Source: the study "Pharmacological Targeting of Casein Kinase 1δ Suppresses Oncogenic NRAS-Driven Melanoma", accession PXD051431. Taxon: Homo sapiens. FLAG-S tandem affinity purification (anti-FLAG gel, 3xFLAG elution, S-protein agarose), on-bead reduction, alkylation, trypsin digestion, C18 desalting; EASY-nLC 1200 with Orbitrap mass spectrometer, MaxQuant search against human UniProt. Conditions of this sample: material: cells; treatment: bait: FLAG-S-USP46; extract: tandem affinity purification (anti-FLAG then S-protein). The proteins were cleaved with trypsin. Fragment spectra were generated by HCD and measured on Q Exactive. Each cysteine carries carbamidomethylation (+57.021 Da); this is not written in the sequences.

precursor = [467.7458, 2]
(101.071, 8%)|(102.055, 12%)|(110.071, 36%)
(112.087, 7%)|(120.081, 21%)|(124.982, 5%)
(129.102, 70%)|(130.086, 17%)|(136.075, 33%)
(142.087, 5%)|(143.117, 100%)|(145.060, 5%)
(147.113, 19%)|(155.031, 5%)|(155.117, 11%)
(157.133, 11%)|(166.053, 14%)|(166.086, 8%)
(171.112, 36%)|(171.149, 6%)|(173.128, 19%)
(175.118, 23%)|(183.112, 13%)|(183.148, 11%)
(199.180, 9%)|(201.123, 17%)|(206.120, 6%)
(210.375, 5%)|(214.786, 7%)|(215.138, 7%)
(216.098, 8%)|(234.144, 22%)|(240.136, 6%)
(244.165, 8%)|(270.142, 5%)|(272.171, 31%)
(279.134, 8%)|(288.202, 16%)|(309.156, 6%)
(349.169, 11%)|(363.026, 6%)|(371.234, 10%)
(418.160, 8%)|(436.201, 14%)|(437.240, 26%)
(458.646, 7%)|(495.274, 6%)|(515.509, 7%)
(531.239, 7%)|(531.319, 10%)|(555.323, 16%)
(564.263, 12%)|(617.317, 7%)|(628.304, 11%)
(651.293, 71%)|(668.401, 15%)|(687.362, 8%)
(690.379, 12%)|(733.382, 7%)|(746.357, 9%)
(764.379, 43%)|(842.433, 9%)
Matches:
- GLLSQSDSK | confident
PTMs: none
Chemical formula: C38H67N11O16
Monoisotopic mass: 933.4767 Da
Intensity explained: 45%
Bonds covered: 7 of 8
Organism: Homo sapiens
Specificity: one end was not made by the enzyme
Stretches of unproven order: G1-L2
Fragment matches: imm(Q) = 101.071 | y_1-H2O = 129.102 | y_1-NH3 = 130.086 | a_2 = 143.117 | y_1 = 147.113 | b_2 = 171.112 | y_2 = 234.144 | y_3 = 349.169 | b_4 = 371.234 | y_4 = 436.201 | y_5 = 564.263 | y_6 = 651.293 | y_7-H2O = 746.357 | y_7 = 764.379